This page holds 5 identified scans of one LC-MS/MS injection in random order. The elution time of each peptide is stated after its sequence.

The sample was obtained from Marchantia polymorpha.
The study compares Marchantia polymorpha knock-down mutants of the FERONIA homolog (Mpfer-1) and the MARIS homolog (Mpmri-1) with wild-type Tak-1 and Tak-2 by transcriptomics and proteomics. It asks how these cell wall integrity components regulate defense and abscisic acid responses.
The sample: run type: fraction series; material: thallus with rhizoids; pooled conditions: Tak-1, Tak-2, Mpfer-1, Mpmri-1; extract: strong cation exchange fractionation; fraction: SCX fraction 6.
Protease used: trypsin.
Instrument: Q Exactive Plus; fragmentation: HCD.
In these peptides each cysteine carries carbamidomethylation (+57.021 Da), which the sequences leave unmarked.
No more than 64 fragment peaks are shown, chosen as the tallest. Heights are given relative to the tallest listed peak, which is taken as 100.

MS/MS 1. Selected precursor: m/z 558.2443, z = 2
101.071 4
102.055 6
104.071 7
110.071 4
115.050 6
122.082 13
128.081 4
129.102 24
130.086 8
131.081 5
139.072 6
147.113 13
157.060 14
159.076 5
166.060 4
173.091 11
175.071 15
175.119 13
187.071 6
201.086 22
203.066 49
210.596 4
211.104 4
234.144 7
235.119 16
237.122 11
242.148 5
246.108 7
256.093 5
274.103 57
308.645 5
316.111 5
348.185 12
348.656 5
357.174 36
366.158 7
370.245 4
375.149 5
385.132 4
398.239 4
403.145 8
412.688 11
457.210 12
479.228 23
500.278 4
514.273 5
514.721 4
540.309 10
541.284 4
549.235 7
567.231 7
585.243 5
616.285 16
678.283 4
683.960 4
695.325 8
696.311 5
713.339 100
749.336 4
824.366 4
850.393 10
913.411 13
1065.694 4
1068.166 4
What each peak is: y(1) +K = 147.113 | y(2) +S = 234.144 | y(3) +N = 348.185 | y(4) +M = 479.228 | y(5) +H = 616.285 | y(5)^2+ = 308.645 | y(6) +P = 713.339 | y(6)^2+ = 357.174 | y(8) +AE = 913.411 | y(8)^2+ = 457.210 | y(9)^2+ +D = 514.721 | b(2) +SD = 203.066 | b(3) +A = 274.103 | b(4) +E = 403.145 | y(1)-H2O = 129.102 | y(1)-NH3 = 130.086 | y(6)-H2O = 695.325 | y(6)-NH3 = 696.311 | y(6)-NH3^2+ = 348.656 | y(7)-H2O = 824.366 | y(7)-H2O^2+ = 412.688 | b(3)-H2O = 256.093 | b(4)-H2O = 385.132 | a(2) = 175.071 | a(3) = 246.108 | a(4) = 375.149 | p-H2O^2+ = 549.235 | DA-CO internal = 159.076 | AE-CO internal = 173.091 | DA internal = 187.071 | AE internal = 201.086 | PH internal = 235.119 | DAE internal = 316.111 | PHM internal = 366.158 | PHMNS internal = 567.231 | immonium E = 102.055 | immonium H = 110.071
Interpretation: SDAEPHMNSK
Posterior probability: 99%
RT: 8.2 min

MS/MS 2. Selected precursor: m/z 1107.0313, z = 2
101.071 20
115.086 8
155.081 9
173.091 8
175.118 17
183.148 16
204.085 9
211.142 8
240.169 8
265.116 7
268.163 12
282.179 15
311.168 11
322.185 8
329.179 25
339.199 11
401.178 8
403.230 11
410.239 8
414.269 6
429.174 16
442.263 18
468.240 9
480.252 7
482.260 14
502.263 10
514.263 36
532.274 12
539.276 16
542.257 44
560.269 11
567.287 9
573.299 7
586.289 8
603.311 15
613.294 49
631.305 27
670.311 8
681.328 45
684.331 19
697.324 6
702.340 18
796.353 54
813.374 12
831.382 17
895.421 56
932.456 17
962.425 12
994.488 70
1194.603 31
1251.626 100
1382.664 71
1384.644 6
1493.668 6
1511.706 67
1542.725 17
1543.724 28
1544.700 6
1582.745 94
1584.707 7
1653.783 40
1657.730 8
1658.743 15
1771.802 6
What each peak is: y(1) +R = 175.118 | y(2) +F = 322.185 | y(4) +SA = 480.252 | y(5) +S = 567.287 | y(6) +N = 681.328 | y(7) +D = 796.353 | y(8) +V = 895.421 | y(9) +V = 994.488 | y(11) +SI = 1194.603 | y(12) +G = 1251.626 | y(13) +M = 1382.664 | y(14) +E = 1511.706 | y(15) +A = 1582.745 | y(16) +A = 1653.783 | y(18)^2+ +PL = 932.456 | b(5) = 560.269 | b(6) +A = 631.305 | b(7) +A = 702.340 | b(8) +E = 831.382 | b(9) +M = 962.425 | b(4)-H2O = 429.174 | b(5)-H2O = 542.257 | b(6)-H2O = 613.294 | b(7)-H2O = 684.331 | b(8)-H2O = 813.374 | a(2) = 265.116 | a(5) = 532.274 | a(6) = 603.311 | GP internal = 155.081 | PL-CO internal = 183.148 | PL internal = 211.142 | GPL internal = 268.163 | PLA internal = 282.179 | GPLA internal = 339.199 | PLAAE internal = 482.260
Interpretation: EYGPLAAEMGSIVVDNSSAFR
Posterior probability: 99%
RT: 92.3 min

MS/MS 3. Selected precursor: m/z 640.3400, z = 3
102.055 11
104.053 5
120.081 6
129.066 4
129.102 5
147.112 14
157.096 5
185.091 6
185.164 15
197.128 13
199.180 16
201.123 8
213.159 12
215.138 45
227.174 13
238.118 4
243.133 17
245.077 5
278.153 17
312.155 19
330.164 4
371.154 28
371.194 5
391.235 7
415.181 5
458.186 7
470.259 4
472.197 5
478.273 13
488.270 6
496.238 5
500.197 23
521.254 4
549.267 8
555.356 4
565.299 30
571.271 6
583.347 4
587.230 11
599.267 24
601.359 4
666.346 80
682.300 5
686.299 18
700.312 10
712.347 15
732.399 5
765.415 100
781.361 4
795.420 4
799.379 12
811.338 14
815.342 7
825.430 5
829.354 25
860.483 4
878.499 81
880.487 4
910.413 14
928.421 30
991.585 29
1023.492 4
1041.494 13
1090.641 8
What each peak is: y(1) +K = 147.112 | y(2) +M = 278.153 | y(3) +L = 391.235 | y(4) +S = 478.273 | y(5) +S = 565.299 | y(6) +T = 666.346 | y(7) +V = 765.415 | y(8) +I = 878.499 | y(9) +I = 991.585 | y(10) +V = 1090.641 | y(15)^2+ = 795.420 | b(2) +EI = 243.133 | b(3) +S = 330.164 | b(7) = 700.312 | b(8) +E = 829.354 | b(9) +V = 928.421 | y(1)-H2O = 129.102 | y(8)-H2O = 860.483 | b(3)-H2O = 312.155 | b(5)-H2O = 496.238 | b(7)-H2O = 682.300 | b(8)-H2O = 811.338 | b(9)-H2O = 910.413 | b(10)-H2O = 1023.492 | a(1) = 102.055 | a(2) = 215.138 | SP-CO internal = 157.096 | SP internal = 185.091 | VI-CO internal = 185.164 | II-CO internal = 199.180 | IS internal = 201.123 | VI internal = 213.159 | II internal = 227.174 | DE internal = 245.077 | PSAD internal = 371.154 | ADEV internal = 415.181 | PSADE internal = 500.197 | PSADEV internal = 599.267 | immonium M = 104.053
Interpretation: EISPSADEVIIVTSSLMK
Posterior probability: 99%
RT: 95.9 min

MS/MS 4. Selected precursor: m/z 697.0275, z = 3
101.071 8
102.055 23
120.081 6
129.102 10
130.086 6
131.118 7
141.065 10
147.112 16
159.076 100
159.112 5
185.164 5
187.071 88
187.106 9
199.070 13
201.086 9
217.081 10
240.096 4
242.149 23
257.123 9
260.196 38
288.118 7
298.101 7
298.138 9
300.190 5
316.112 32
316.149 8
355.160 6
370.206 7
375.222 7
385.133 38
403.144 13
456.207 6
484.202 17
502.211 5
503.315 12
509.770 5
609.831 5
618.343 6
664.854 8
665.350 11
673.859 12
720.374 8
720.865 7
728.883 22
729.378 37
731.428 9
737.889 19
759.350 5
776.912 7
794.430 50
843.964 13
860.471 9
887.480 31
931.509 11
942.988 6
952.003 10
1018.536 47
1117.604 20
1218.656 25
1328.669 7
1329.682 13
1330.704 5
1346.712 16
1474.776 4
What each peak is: y(1) +K = 147.112 | y(2) +L = 260.196 | y(3) +D = 375.222 | y(4) +K = 503.315 | y(5) +D = 618.343 | y(6) +L = 731.428 | y(7) +E = 860.471 | y(8) +A = 931.509 | y(9) +S = 1018.536 | y(9)^2+ = 509.770 | y(10) +V = 1117.604 | y(11) +T = 1218.656 | y(11)^2+ = 609.831 | y(12) +Q = 1346.712 | y(12)^2+ = 673.859 | y(13) +Q = 1474.776 | y(13)^2+ = 737.889 | y(14)^2+ +I = 794.430 | y(15)^2+ +V = 843.964 | y(16)^2+ +S = 887.480 | y(17)^2+ +E = 952.003 | b(2) +DA = 187.071 | b(3) +E = 316.112 | b(4) +S = 403.144 | b(5) +V = 502.211 | y(1)-H2O = 129.102 | y(1)-NH3 = 130.086 | y(12)-NH3 = 1329.682 | y(12)-H2O^2+ = 664.854 | y(12)-NH3^2+ = 665.350 | y(13)-H2O^2+ = 728.883 | y(13)-NH3^2+ = 729.378 | y(17)-H2O^2+ = 942.988 | b(3)-H2O = 298.101 | b(4)-H2O = 385.133 | b(5)-H2O = 484.202 | a(2) = 159.076 | a(3) = 288.118 | SV-CO internal = 159.112 | SV internal = 187.106 | ES-H2O internal = 199.070 | AE internal = 201.086 | ES internal = 217.081 | IQ internal = 242.149 | QQ internal = 257.123 | ESV-H2O internal = 298.138 | SVI internal = 300.190 | ESV internal = 316.149 | IQQ internal = 370.206 | immonium Q = 101.071 | immonium E = 102.055
Interpretation: DAESVIQQTVSAELDKDLK
Posterior probability: 99%
RT: 90.6 min

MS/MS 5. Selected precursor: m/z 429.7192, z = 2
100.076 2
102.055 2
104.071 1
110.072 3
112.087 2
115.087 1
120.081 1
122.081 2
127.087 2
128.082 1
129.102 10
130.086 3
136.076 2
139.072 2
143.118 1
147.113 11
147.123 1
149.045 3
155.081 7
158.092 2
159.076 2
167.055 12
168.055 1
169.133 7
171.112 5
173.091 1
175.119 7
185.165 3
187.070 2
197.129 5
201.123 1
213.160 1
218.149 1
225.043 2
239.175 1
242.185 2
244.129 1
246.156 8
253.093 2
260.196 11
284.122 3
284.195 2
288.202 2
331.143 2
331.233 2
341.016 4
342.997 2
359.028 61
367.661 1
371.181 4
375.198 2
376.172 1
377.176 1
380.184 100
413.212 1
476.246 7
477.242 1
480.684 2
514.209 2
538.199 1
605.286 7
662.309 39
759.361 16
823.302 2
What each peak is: y(1) +R = 175.119 | y(2) +A = 246.156 | y(3) +E = 375.198 | y(4) +T = 476.246 | y(5) +E = 605.286 | y(6) +G = 662.309 | y(7) +P = 759.361 | y(7)^2+ = 380.184 | b(2) +VP = 197.129 | y(1)-NH3 = 158.092 | y(7)-H2O^2+ = 371.181 | a(2) = 169.133 | PG-CO internal = 127.087 | PG internal = 155.081 | GE-CO internal = 159.076 | GE internal = 187.070 | PGE internal = 284.122 | PGETE internal = 514.209 | immonium E = 102.055 | immonium R-NH3 = 112.087
Interpretation: VPGETEAR
Posterior probability: 99%
RT: 13.2 min